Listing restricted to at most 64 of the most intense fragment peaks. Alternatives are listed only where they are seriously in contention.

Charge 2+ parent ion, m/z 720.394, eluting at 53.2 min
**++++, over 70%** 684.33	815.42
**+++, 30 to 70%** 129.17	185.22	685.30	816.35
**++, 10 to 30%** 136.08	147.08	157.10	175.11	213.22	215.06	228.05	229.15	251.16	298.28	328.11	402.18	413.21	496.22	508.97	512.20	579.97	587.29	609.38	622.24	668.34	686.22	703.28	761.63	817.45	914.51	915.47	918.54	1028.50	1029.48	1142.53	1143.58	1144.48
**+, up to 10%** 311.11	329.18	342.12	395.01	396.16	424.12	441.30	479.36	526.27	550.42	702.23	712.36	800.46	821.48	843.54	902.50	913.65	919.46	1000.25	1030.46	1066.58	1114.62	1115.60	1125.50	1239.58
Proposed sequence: LAINNVMPGQINR [99%]
Modifications: none
Theoretical neutral mass: 1438.7715 Da
Intensity explained: 49%
Source protein: Ubinuclein-2 (ubn2.L, A0A974D4G4)
Location: 531-543
Taxon: Xenopus laevis
Precursor neutral mass: 1438.773 Da
Ion assignments: [(157.10, "a2 or y1-H2O"), (175.11, "y1"), (185.22, "b2"), (298.28, "b3"), (402.18, "y3"), (512.20, "y4-H2O"), (526.27, "b5"), (587.29, "y5"), (684.33, "y6"), (685.30, "y6 isotope"), (815.42, "y7"), (816.35, "y7 isotope"), (914.51, "y8"), (915.47, "y8 isotope"), (1028.50, "y9"), (1125.50, "y10-NH3"), (1142.53, "y10"), (1143.58, "y10 isotope")]

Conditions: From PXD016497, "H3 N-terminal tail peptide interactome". Origin (species): Xenopus laevis. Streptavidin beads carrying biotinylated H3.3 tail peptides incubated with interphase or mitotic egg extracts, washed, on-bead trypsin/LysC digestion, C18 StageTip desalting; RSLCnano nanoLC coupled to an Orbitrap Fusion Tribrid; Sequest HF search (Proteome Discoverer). Experimental condition: material: egg extract; extract: biotinylated H3.3 N-terminal tail peptide pull-down, streptavidin beads. The sample was digested using trypsin. Tandem mass spectra were obtained by HCD. Low-resolution MS/MS; allow 0.5 m/z on fragment masses.